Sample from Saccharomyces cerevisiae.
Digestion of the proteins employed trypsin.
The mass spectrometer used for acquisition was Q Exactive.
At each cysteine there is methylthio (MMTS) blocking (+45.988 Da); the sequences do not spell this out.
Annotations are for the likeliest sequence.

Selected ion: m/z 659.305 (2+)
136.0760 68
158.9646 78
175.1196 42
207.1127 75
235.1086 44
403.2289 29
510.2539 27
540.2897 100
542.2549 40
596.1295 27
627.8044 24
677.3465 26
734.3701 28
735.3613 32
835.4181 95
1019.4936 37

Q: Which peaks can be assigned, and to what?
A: 136.08 (Y immonium); 175.12 (y1); 207.11 (a2); 235.11 (b2); 403.23 (y3); 510.25 (y9-CH4SO²⁺); 540.29 (y4); 542.25 (y9²⁺); 677.35 (y5); 734.37 (y6); 835.42 (y7)

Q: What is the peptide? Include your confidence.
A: YATM[+15.9949]TGHHVER
Probability correct: 99%

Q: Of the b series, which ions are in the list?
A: b2.

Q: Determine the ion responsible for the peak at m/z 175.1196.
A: What appears at m/z 175.1196 is y1, namely the last residue (R), charge 1+.

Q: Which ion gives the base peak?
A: The ion y4 accounts for m/z 540.2897: the last 4 residues (HVER), charge 1+.

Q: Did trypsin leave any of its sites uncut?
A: Missed cleavages: none.